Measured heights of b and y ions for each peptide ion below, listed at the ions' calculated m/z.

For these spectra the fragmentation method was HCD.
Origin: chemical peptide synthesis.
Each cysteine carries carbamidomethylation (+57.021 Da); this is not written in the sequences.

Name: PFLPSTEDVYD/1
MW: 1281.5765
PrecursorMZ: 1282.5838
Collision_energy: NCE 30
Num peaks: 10
245.13 999 b2+
297.11 60 y2+
358.21 629 b3+
455.27 180 b4+
542.30 120 b5+
772.39 210 b7+
887.41 539 b8+
925.38 909 y8+
986.48 250 b9+
1038.46 140 y9+

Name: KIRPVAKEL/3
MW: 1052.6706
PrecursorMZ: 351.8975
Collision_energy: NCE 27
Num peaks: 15
132.10 128 y1+
261.14 29 y2+
328.70 14 y6++
333.23 43 b6++
389.24 86 y3+
397.27 57 b7++
406.75 214 y7++
460.28 57 y4+
461.80 71 b8++
463.30 999 y8++
559.34 14 y5+
656.40 57 y6+
665.45 285 b6+
793.54 14 b7+
812.50 29 y7+

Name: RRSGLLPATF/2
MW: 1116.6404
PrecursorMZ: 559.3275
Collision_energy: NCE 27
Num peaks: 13
166.09 320 y1+
267.13 450 y2+
313.21 60 b2+
342.22 240 b6++
390.75 160 b7++
426.26 500 b8++
435.22 749 y4+
476.79 999 b9++
548.31 100 y5+
570.35 50 b5+
683.43 420 b6+
851.52 130 b8+
961.55 40 y9+

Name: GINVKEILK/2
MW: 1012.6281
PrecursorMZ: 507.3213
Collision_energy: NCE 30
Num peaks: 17
147.11 579 y1+
171.11 370 b2+
260.20 180 y2+
285.16 509 b3+
365.25 40 y6++
373.28 110 y3+
384.22 130 b4+
422.27 929 y7++
478.81 140 y8++
502.32 190 y4+
512.32 50 b5+
630.42 579 y5+
641.36 230 b6+
729.49 400 y6+
754.45 370 b7+
843.53 999 y7+
867.53 180 b8+

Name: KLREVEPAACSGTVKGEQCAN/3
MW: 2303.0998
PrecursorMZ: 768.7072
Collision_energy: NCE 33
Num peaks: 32
133.06 999 y1+
204.10 390 y2+
313.70 50 b5++
364.13 190 y3+
378.22 230 b6++
398.29 70 b3+
426.75 390 b7++
462.27 729 b8++
497.79 719 b9++
527.33 70 b4+
577.80 330 b10++
621.32 170 b11++
626.40 150 b5+
649.83 90 b12++
700.35 250 b13++
749.89 160 b14++
755.44 839 b6+
806.35 240 y7+
813.94 70 b15++
842.45 90 b16++
852.49 50 b7+
905.41 90 y8+
906.97 260 b17++
923.53 380 b8+
971.00 220 b18++
994.57 519 b9+
1051.01 80 b19++
1063.48 170 y10+
1086.53 130 b20++
1150.52 160 y11+
1154.60 40 b10+
1310.55 60 y12+

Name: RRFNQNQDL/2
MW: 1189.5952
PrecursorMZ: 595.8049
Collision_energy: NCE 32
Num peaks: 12
132.10 30 y1+
247.13 40 y2+
287.66 20 b4++
313.21 20 b2+
351.69 20 b5++
408.71 80 b6++
460.28 20 b3+
472.74 80 b7++
530.26 999 b8++
574.32 30 b4+
702.38 20 b5+
1034.50 20 y8+

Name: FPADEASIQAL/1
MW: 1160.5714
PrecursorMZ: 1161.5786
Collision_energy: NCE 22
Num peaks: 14
245.13 20 b2+
331.20 30 y3+
431.19 40 b4+
444.28 20 y4+
531.31 30 y5+
560.24 90 b5+
602.35 30 y6+
631.27 320 b6+
718.30 260 b7+
731.39 40 y7+
831.39 979 b8+
959.45 889 b9+
1014.51 40 y10+
1030.48 999 b10+

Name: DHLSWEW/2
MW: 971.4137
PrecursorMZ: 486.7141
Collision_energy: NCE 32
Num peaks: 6
205.10 919 y1+
253.09 999 b2+
366.18 799 b3+
453.21 539 b4+
639.29 240 b5+
768.33 220 b6+

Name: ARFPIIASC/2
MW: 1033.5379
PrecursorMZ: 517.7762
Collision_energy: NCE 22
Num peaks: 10
179.05 719 y1+
266.08 969 y2+
337.12 380 y3+
385.24 110 b7++
450.20 90 y4+
585.35 290 b5+
698.43 629 b6+
769.47 999 b7+
807.41 140 y7+
856.50 559 b8+

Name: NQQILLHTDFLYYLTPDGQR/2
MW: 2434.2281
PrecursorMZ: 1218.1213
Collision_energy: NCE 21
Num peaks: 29
175.12 130 y1+
360.20 989 y3+
371.17 180 b3+
484.25 340 b4+
572.28 619 y5+
597.34 260 b5+
673.33 480 y6+
710.42 360 b6+
786.41 280 y7+
847.48 380 b7+
948.53 110 b8+
949.47 270 y8+
976.50 90 y16++
1063.55 360 b9+
1097.07 110 y18++
1112.54 170 y9+
1161.10 140 y19++
1210.62 999 b10+
1225.62 110 y10+
1323.71 220 b11+
1372.69 190 y11+
1486.77 170 b12+
1487.72 170 y12+
1588.76 230 y13+
1649.83 90 b13+
1725.82 450 y14+
1762.92 200 b14+
1838.91 200 y15+
1863.96 200 b15+